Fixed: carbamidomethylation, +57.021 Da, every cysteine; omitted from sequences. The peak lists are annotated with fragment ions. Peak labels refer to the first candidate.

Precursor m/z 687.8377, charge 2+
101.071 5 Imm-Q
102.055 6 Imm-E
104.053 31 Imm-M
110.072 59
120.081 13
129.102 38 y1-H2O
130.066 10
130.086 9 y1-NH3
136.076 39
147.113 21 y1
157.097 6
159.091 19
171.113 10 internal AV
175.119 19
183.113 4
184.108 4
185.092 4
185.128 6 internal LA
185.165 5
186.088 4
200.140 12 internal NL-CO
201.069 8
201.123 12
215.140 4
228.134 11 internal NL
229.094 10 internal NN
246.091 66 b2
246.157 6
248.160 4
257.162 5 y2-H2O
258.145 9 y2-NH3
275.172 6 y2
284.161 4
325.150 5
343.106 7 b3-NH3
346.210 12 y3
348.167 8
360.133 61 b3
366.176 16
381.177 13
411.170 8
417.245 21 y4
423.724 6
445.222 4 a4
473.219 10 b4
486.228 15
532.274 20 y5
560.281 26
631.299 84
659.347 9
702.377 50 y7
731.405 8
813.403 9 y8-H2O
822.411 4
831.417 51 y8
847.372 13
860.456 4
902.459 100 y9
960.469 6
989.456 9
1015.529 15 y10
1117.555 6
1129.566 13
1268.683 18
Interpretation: MNNLAEAVDAAQK - 0.99
Modifications: none | Calculated monoisotopic mass: 1373.6609 Da | Mass error: -0.0 ppm | Intensity explained: 55% | Bond coverage: 10 of 12 | Source protein: Clathrin heavy chain (Tb10.70.0830, Q38B01) | Taxon: Trypanosoma brucei | Observed mass: 1373.661 Da

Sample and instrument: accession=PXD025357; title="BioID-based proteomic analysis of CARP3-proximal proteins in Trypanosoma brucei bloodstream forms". The sample was obtained from Trypanosoma brucei. Sample details: material: cells; time: bloodstream form. Digested with trypsin. What were the spectra measured on? Q Exactive. These are deconvoluted peaks, so an ion of higher charge, the precursor included, can appear at its 1+ m/z.